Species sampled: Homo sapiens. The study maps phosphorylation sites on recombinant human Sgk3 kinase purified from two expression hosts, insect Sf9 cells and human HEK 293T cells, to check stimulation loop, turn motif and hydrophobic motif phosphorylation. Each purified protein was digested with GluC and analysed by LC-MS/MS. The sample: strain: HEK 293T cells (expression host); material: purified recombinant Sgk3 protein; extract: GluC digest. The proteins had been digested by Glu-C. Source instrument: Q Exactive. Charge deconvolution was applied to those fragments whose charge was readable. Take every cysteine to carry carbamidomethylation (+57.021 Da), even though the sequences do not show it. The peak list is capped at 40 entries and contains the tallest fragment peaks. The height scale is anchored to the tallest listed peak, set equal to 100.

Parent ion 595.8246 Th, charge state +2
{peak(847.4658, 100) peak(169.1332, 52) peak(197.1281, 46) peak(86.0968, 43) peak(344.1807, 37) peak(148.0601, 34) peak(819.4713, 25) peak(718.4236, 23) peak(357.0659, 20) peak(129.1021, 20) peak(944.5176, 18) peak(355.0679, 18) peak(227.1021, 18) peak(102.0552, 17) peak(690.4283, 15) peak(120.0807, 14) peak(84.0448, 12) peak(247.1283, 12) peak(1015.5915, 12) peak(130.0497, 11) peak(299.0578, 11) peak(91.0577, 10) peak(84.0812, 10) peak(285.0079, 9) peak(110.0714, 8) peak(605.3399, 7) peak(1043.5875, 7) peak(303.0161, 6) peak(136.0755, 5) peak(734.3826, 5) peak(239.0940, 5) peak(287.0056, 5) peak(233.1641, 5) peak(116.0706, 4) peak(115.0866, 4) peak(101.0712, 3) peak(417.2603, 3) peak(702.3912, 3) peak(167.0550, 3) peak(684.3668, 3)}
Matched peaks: 148.06 y1 | 247.13 y2 | 344.18 y3 | 417.26 b3 | 605.34 b5 | 718.42 b6 | 847.47 b7 | 944.52 b8 | 1043.59 b9 | 130.05 y1-H2O | 233.16 a2 | 690.43 a6 | 819.47 a7 | 1015.59 a9 | 169.13 internal PV-CO | 197.13 internal PV | 227.10 internal EP | 84.04 E-H2O immonium | 86.10 L/I immonium | 102.06 E immonium | 120.08 F immonium
Candidate: LFRSTLEPVE
Conf.: very strong
Also possible: none close
Modified residues: none
Formula: C54H87N13O17
Precursor mass error: +0.3 ppm
Share of listed intensity explained: 77%
Backbone bonds with an ion: 6 of 9
Neutral mass: 1189.635 Da
Termini: one end was not made by the enzyme
Order taken from the database: L1-R3, S4-T5